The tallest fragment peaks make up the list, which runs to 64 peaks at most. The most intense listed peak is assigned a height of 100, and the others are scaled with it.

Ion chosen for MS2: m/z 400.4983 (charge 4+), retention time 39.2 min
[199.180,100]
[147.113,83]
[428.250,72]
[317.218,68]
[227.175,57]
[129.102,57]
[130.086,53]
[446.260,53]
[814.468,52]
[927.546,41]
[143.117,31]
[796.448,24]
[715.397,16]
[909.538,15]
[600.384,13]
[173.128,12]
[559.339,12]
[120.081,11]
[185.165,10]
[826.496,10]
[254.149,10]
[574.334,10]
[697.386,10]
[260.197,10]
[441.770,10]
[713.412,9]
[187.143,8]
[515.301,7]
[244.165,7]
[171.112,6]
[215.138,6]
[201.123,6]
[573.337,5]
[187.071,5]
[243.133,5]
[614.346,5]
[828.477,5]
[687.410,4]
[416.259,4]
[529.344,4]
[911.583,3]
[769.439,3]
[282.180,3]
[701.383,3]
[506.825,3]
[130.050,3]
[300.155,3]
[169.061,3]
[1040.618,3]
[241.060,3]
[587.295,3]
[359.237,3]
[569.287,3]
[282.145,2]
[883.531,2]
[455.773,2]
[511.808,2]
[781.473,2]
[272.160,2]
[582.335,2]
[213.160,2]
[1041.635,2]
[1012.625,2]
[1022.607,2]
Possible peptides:
* ILVKKDELTLEGIK - fairly confident, 95%
PTMs: none | Elemental formula: C73H131N17O22 | Error: -0.9 ppm | Explained intensity: 67% | Backbone bonds with an ion: 7 of 13 | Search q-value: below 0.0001 | Protein's organism: Sordaria macrospora | Observed mass: 1597.964 Da | Stretches of unproven order: V3-E7, L8-T9
Labelled peaks: {"y1-H2O": 129.102, "y1-NH3": 130.086, "GI-CO internal": 143.117, "y1": 147.113, "EG-H2O internal": 169.061, "GI internal": 171.112, "LV-CO internal": 185.165, "EG internal": 187.071, "LT-CO internal": 187.143, "a2": 199.180, "LV internal": 213.160, "LT internal": 215.138, "b2": 227.175, "EL internal": 243.133, "y2": 260.197, "LEG-H2O internal": 282.145, "LEG internal": 300.155, "y3": 317.218, "y4-H2O": 428.250, "y4": 446.260, "b9-H2O^2": 511.808, "y5": 559.339, "b7": 826.496, "b9-H2O": 1022.607, "b9": 1040.618}

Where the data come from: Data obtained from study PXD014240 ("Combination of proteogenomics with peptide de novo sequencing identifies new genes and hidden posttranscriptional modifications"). Sampled organism(s): Sordaria macrospora. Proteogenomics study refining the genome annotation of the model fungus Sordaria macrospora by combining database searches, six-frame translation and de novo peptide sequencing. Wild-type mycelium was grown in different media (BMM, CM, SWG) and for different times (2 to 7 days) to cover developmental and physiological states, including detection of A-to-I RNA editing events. Experimental condition: strain: R19027 (wild type); genotype: wild type; genome: PRJNA391581; material: mycelium; time: 7 days; medium: BMM liquid medium; method: trypsin digestion, pH 8. The proteins underwent trypsin digestion.